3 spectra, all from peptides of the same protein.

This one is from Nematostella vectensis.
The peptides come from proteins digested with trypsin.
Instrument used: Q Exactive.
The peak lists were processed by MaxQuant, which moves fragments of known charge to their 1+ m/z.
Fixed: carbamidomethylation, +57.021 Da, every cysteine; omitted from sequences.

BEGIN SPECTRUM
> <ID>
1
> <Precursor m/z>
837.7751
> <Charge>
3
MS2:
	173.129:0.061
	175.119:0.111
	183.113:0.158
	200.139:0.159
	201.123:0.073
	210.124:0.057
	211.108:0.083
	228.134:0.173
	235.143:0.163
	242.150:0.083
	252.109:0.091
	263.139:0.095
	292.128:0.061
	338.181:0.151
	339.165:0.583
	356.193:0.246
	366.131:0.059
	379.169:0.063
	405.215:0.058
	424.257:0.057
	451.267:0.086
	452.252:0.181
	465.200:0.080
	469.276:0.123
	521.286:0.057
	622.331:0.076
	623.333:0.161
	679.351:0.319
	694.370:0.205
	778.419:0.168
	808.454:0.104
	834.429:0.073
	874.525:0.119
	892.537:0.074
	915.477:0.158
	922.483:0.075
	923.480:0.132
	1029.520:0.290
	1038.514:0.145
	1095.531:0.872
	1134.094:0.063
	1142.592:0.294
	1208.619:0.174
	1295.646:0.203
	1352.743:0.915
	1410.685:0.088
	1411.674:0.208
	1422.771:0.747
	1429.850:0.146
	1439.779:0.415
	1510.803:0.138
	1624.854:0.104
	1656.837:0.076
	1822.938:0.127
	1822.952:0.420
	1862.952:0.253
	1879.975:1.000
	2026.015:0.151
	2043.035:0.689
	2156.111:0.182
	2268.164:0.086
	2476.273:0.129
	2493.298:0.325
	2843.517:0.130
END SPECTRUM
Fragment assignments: [(175.119, "y1"), (200.139, "a2"), (210.124, "b2-H2O"), (211.108, "b2-NH3"), (228.134, "b2"), (242.150, "int QL"), (252.109, "int NH"), (338.181, "b3-H2O"), (339.165, "b3-NH3"), (356.193, "b3"), (405.215, "int QLY"), (451.267, "b4-H2O"), (452.252, "b4-NH3"), (469.276, "b4"), (521.286, "y4"), (679.351, "y6"), (778.419, "y7"), (915.477, "y8"), (1029.520, "y9"), (1352.743, "y12"), (1439.779, "y13"), (1510.803, "y14"), (1624.854, "y15"), (1822.952, "y17"), (1862.952, "y18-NH3"), (1879.975, "y18"), (2026.015, "y19-NH3"), (2043.035, "y19"), (2156.111, "y20")]
Proposed peptide: QVQLYGPTNASPIINHVASFAQR (very high)

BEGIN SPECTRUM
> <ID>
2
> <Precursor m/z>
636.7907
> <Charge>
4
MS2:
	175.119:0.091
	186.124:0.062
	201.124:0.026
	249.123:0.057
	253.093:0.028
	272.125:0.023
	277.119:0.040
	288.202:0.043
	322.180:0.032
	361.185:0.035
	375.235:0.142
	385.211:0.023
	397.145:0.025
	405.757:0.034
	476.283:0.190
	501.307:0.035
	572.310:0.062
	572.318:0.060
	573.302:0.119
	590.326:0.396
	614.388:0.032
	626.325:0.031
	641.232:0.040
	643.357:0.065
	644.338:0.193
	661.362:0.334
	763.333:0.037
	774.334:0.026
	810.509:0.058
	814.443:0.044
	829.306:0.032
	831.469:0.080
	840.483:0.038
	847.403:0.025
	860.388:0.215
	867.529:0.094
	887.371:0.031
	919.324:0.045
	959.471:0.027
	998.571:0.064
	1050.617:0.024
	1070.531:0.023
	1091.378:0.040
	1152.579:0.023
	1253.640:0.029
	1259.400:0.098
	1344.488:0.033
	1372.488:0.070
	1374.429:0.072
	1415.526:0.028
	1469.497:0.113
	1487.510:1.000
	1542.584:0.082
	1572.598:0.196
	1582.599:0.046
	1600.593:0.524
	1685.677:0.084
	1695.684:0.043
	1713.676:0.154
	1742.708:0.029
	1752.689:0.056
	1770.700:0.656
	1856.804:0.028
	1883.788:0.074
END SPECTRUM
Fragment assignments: [(175.119, "y1"), (201.124, "a2"), (253.093, "int HD"), (288.202, "y2"), (322.180, "y6-H2O 2+"), (375.235, "y3"), (397.145, "int DGSH"), (476.283, "y4"), (572.318, "y5-H2O"), (573.302, "y5-NH3"), (590.326, "y5"), (641.232, "b5"), (643.357, "y6-H2O"), (644.338, "y6-NH3"), (661.362, "y6"), (814.443, "y8-NH3"), (831.469, "y8"), (919.324, "b7"), (1091.378, "b9"), (1344.488, "a12"), (1372.488, "b12"), (1469.497, "b13-H2O"), (1487.510, "b13"), (1572.598, "a14"), (1582.599, "b14-H2O"), (1600.593, "b14"), (1685.677, "a15"), (1695.684, "b15-H2O"), (1713.676, "b15"), (1742.708, "a16"), (1752.689, "b16-H2O"), (1770.700, "b16"), (1883.788, "b17")]
Proposed peptide: IDCHDYDGDGSHDLIGIANTSLR (very high)

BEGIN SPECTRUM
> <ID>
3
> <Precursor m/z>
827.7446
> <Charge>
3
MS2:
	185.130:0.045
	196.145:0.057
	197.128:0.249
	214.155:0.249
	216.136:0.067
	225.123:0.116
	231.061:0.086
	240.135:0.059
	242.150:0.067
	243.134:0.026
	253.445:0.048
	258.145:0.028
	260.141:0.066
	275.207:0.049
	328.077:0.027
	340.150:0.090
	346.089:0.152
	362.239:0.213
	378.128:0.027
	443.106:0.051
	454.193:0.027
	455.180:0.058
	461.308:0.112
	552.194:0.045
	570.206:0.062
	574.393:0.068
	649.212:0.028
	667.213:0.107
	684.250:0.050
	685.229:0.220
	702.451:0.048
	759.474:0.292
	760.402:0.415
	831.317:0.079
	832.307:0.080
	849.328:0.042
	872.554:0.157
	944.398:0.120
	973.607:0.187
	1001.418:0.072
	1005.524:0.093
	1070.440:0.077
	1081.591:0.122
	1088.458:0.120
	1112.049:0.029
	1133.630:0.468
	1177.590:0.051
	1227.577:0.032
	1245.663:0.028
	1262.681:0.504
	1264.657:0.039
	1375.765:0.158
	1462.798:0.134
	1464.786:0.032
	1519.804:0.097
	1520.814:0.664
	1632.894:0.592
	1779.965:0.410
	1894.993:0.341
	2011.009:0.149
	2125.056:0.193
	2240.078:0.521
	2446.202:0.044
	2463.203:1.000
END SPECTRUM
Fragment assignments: [(214.155, "a2"), (216.136, "int SK"), (225.123, "b2-NH3"), (231.061, "int DD"), (240.135, "int LGS-H2O"), (242.150, "b2"), (243.134, "int IE"), (258.145, "int LGS"), (275.207, "y2"), (340.150, "b3-NH3"), (346.089, "int DDD"), (362.239, "y3"), (378.128, "int DDF"), (454.193, "b4-H2O"), (455.180, "b4-NH3"), (461.308, "y4"), (570.206, "b5-NH3"), (574.393, "y5"), (684.250, "b6-H2O"), (685.229, "b6-NH3"), (702.451, "y6"), (759.474, "y7"), (760.402, "y14 2+"), (831.317, "b7-H2O"), (832.307, "b7-NH3"), (849.328, "b7"), (872.554, "y8"), (944.398, "b8-H2O"), (973.607, "y9"), (1001.418, "b9-H2O"), (1005.524, "y18 2+"), (1088.458, "b10-H2O"), (1133.630, "y10"), (1245.663, "y11-NH3"), (1262.681, "y11"), (1375.765, "y12"), (1462.798, "y13"), (1519.804, "y14"), (1632.894, "y15"), (1779.965, "y16"), (1894.993, "y17"), (2125.056, "y19"), (2240.078, "y20")]
Proposed peptide: QLDDDDFLGSIECTLGQIVSKK (very high)

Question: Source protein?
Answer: Copine-3 (NEMVEDRAFT_v1g168144, A7S9X6).

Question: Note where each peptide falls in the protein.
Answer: QLDDDDFLGSIECTLGQIVSKK (87-108), IDCHDYDGDGSHDLIGIANTSLR (209-231), QVQLYGPTNASPIINHVASFAQR (384-406).

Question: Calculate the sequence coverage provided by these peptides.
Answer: Covered residues: 68/535 (13%).